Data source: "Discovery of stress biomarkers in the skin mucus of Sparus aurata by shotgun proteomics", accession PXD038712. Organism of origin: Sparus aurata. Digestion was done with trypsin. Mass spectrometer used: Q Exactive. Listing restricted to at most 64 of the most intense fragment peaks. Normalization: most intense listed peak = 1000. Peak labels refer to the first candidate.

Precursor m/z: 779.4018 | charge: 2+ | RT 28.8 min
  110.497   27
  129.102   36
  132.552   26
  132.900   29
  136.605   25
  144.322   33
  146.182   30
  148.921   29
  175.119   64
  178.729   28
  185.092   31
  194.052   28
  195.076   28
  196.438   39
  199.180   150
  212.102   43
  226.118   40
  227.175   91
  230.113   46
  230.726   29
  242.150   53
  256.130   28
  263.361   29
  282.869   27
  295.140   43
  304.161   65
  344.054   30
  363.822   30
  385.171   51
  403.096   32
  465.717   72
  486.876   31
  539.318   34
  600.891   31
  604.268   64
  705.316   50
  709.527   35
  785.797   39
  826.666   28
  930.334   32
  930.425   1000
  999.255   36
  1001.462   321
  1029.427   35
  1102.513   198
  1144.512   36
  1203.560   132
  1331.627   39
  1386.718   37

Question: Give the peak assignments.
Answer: 175.119 is y1+ | 304.161 is y2+ | 604.268 is y6+ | 705.316 is y7+ | 930.425 is y9+ | 465.717 is y9++ | 1001.462 is y10+ | 1102.513 is y11+ | 1203.560 is y12+ | 1331.627 is y13+ | 227.175 is b2+ | 539.318 is b5-H2O+ | 199.180 is a2+ | 212.102 is internal QT-H2O | 226.118 is internal PQ | 230.113 is internal QT | 242.150 is internal LQ

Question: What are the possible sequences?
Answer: LLQTTAPQTGGGEER
Certainty: strong, 90%
Alternative assignments: none in contention

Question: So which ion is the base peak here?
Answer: The ion y9+ gives the peak at m/z 930.425; it corresponds to the last 9 residues (PQTGGGEER), charge 1+.